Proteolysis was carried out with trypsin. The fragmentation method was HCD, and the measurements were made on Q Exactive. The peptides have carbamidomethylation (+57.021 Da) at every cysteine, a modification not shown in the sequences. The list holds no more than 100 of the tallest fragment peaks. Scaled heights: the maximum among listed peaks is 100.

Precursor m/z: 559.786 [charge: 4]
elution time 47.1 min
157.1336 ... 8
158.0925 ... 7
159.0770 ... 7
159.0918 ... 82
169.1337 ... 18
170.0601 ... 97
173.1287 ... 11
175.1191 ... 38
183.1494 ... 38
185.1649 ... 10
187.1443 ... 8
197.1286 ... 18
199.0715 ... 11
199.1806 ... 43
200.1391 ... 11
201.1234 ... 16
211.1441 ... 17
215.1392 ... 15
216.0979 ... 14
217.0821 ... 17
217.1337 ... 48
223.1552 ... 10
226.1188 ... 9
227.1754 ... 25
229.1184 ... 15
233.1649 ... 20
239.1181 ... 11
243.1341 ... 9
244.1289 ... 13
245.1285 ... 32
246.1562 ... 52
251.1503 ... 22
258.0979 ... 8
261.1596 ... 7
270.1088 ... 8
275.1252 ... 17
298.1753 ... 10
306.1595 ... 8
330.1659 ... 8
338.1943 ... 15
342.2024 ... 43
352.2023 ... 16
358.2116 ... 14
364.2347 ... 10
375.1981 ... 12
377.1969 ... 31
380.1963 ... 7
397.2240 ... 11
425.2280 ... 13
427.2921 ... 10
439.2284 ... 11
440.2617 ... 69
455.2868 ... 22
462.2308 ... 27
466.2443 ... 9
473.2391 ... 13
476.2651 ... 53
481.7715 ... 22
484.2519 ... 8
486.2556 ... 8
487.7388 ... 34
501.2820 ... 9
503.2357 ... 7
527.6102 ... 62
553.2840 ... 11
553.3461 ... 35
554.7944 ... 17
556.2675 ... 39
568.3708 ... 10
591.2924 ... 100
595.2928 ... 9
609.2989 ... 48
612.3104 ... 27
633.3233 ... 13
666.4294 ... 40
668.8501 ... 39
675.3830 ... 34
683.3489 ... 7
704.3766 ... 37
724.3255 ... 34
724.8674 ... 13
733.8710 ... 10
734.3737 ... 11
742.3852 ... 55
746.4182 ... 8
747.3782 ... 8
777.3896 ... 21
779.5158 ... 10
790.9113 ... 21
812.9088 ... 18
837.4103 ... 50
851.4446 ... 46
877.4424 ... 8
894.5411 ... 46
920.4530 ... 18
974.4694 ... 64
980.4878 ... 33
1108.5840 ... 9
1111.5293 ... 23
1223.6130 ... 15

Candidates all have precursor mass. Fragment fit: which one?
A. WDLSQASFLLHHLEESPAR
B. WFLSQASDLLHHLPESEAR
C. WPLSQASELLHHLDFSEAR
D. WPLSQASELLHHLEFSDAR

Choice C (WPLSQASELLHHLDFSEAR). Count of matched b and y ions: 2 for A, 4 for B, 19 for C and 17 for D.

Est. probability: 99%
Ion assignments: {"158.09": "y1-NH3", "159.09": "immonium W", "175.12": "y1", "246.16": "y2", "298.18": "internal-PLS", "330.17": "internal-SEL", "364.23": "internal-LLH", "375.20": "y3", "397.22": "b3", "462.23": "y4", "466.24": "b4-H2O", "484.25": "b4", "487.74": "y8++", "503.24": "internal-HHLD", "556.27": "y9++", "591.29": "y5-H2O", "595.29": "b5-NH3", "609.30": "y5", "612.31": "b5", "683.35": "b6", "724.33": "y6", "724.87": "y12-H2O++", "733.87": "y12++", "734.37": "y12++ iso1", "777.39": "y13++", "812.91": "y14++", "837.41": "y7", "920.45": "y16++", "974.47": "y8", "1111.53": "y9"}
Looks chimeric with: VPFLDKEFIDVAMR (3+, m/z 560.63): b2 197.13, y2 306.16, y3 377.20, y4 476.27, y6 704.38, y7 851.44, y8 980.49, y9 1108.58, y10 1223.61